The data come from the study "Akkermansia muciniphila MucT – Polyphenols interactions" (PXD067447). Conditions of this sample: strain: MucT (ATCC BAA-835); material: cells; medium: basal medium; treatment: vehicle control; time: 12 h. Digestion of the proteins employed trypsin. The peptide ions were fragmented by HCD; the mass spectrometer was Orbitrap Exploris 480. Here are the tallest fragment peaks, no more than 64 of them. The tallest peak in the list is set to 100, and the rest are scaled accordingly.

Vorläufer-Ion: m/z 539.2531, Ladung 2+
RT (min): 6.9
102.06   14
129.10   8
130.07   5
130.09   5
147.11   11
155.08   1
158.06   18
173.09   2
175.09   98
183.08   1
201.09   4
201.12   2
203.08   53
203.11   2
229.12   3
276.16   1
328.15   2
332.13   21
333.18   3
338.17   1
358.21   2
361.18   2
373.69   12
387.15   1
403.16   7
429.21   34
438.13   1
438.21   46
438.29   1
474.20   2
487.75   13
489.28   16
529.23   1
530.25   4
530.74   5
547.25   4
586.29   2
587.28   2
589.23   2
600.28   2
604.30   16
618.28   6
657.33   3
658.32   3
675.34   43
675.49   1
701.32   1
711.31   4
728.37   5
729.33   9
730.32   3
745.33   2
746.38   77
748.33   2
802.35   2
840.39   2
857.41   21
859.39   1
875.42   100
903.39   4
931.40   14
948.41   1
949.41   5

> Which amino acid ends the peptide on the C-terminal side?
Lysine (K).

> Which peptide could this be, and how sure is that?
CVEAADRGEK
Confidence: 0.99

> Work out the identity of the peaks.
* 102.06 = Imm-E
* 129.10 = y1-H2O
* 130.09 = y1-NH3
* 147.11 = y1
* 173.09 = EA-CO internal
* 175.09 = a2
* 183.08 = EA-H2O internal
* 201.09 = EA internal
* 201.12 = VE-CO internal
* 203.08 = b2
* 229.12 = VE internal
* 276.16 = y2
* 332.13 = b3
* 333.18 = y3
* 338.17 = y6(2+)
* 373.69 = y7(2+)
* 387.15 = EAAD internal
* 403.16 = b4
* 429.21 = y8-H2O(2+)
* 438.21 = y8(2+)
* 474.20 = b5
* 487.75 = y9(2+)
* 489.28 = y4
* 530.25 = parent-H2O(2+)
* 530.74 = parent-NH3(2+)
* 586.29 = y5-H2O
* 587.28 = y5-NH3
* 589.23 = b6
* 604.30 = y5
* 657.33 = y6-H2O
* 658.32 = y6-NH3
* 675.34 = y6
* 728.37 = y7-H2O
* 745.33 = b7
* 746.38 = y7
* 802.35 = b8
* 857.41 = y8-H2O
* 875.42 = y8
* 931.40 = b9

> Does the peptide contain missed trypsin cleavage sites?
1, namely after R7.